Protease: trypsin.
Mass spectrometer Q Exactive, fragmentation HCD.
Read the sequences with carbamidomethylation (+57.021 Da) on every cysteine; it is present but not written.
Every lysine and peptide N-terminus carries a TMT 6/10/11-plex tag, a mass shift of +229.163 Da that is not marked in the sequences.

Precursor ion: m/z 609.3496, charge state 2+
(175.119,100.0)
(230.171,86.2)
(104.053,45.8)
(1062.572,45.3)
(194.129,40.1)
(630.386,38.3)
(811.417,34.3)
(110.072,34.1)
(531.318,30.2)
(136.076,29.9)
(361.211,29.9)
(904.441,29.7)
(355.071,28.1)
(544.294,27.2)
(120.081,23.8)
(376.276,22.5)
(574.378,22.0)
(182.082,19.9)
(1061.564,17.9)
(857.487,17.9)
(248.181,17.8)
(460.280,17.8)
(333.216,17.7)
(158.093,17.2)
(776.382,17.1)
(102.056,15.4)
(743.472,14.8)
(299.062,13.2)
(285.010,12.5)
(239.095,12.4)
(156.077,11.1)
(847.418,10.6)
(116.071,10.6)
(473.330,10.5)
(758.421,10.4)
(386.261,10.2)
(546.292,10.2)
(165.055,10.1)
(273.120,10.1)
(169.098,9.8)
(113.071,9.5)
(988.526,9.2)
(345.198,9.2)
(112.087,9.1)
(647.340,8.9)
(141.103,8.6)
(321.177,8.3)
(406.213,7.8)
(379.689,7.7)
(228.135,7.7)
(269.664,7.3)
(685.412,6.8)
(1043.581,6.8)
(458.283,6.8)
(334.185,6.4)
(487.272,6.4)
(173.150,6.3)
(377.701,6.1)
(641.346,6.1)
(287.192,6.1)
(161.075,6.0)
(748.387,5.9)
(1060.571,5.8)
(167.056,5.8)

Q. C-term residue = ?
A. Arginine, R.

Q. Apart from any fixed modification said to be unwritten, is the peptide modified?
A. Modifications to report: none.

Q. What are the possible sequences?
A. MVAVLNADR
Estimated probability: 0.99

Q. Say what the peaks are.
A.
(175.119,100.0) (y1)
(230.171,86.2) (cleaved tag)
(104.053,45.8) (Imm-M)
(1062.572,45.3) (n/a)
(194.129,40.1) (n/a)
(630.386,38.3) (b4)
(811.417,34.3) (n/a)
(110.072,34.1) (n/a)
(531.318,30.2) (b3)
(136.076,29.9) (n/a)
(361.211,29.9) (b1)
(904.441,29.7) (n/a)
(355.071,28.1) (n/a)
(544.294,27.2) (n/a)
(120.081,23.8) (n/a)
(376.276,22.5) (n/a)
(574.378,22.0) (n/a)
(182.082,19.9) (n/a)
(1061.564,17.9) (n/a)
(857.487,17.9) (y8)
(248.181,17.8) (n/a)
(460.280,17.8) (b2)
(333.216,17.7) (a1)
(158.093,17.2) (y1-17)
(776.382,17.1) (n/a)
(102.056,15.4) (n/a)
(743.472,14.8) (b5)
(299.062,13.2) (n/a)
(285.010,12.5) (n/a)
(239.095,12.4) (n/a)
(156.077,11.1) (n/a)
(847.418,10.6) (n/a)
(116.071,10.6) (n/a)
(473.330,10.5) (n/a)
(758.421,10.4) (y7)
(386.261,10.2) (n/a)
(546.292,10.2) (n/a)
(165.055,10.1) (n/a)
(273.120,10.1) (y2-17)
(169.098,9.8) (n/a)
(113.071,9.5) (n/a)
(988.526,9.2) (n/a)
(345.198,9.2) (n/a)
(112.087,9.1) (Imm-R-17)
(647.340,8.9) (n/a)
(141.103,8.6) (n/a)
(321.177,8.3) (n/a)
(406.213,7.8) (n/a)
(379.689,7.7) (n/a)
(228.135,7.7) (n/a)
(269.664,7.3) (n/a)
(685.412,6.8) (n/a)
(1043.581,6.8) (b8)
(458.283,6.8) (n/a)
(334.185,6.4) (n/a)
(487.272,6.4) (n/a)
(173.150,6.3) (n/a)
(377.701,6.1) (n/a)
(641.346,6.1) (n/a)
(287.192,6.1) (n/a)
(161.075,6.0) (n/a)
(748.387,5.9) (n/a)
(1060.571,5.8) (n/a)
(167.056,5.8) (n/a)

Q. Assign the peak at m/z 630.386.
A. m/z 630.386 is labelled b4, which refers to the first 4 residues (MVAV), charge 1+.

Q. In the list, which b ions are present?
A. b1, b2, b3, b4, b5 and b8.

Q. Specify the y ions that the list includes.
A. y1, y7 and y8.